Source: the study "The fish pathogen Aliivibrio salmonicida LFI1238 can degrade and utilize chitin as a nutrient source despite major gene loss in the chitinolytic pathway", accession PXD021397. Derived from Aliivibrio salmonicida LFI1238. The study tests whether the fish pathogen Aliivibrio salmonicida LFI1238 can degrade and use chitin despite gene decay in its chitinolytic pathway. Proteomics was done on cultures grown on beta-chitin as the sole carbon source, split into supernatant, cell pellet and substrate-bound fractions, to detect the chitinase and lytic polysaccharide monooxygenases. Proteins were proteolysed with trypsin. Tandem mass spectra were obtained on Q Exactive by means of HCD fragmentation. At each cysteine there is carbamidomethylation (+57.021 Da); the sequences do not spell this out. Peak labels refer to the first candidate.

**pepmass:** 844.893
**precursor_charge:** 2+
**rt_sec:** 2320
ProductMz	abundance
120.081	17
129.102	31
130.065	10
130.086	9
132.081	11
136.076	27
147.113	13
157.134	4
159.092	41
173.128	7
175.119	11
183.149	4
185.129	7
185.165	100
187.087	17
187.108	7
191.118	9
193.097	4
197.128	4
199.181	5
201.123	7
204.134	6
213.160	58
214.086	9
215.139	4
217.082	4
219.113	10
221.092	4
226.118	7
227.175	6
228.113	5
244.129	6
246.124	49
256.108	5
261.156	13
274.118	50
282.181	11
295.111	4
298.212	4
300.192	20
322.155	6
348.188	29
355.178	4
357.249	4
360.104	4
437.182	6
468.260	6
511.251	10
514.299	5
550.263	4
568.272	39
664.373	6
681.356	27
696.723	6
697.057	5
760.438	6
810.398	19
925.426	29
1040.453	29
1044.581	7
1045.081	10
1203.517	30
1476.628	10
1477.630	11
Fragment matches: F immonium at 120.081; Y immonium at 136.076; y1 at 175.119; b2 at 295.111
Leading candidate: FM(+15.99)YLEEGDVAEITR
Confidence: 60%